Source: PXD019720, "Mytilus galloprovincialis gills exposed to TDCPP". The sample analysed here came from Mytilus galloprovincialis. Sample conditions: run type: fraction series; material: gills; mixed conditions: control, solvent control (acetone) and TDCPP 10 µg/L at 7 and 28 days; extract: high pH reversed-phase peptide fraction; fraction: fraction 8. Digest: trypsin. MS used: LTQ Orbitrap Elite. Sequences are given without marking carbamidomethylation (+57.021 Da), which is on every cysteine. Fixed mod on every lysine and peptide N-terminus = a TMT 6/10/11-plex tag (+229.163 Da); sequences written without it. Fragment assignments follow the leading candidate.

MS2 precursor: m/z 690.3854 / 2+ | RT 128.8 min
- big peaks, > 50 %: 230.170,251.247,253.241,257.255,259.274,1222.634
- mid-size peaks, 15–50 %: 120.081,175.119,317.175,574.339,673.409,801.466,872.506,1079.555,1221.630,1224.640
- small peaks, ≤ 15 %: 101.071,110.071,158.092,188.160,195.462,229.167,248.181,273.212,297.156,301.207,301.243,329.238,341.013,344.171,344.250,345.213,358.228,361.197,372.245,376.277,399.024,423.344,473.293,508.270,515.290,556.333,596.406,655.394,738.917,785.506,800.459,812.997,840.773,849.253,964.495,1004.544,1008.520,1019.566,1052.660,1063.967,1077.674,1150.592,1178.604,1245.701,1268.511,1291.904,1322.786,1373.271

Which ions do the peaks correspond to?
175.119 y1, 361.197 y2, 508.270 y3, 1008.520 y8, 1079.555 y9, 301.207 b1, 372.245 b2, 473.293 b3, 574.339 b4, 673.409 b5, 801.466 b6, 872.506 b7, 1019.566 b8, 158.092 y1-NH3, 344.171 y2-NH3, 556.333 b4-H2O, 655.394 b5-H2O, 273.212 a1, 344.250 a2, 101.071 immonium Q, 120.081 immonium F, 230.170 whole tag

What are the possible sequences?
* AATTVQAFWR: very strong, 99%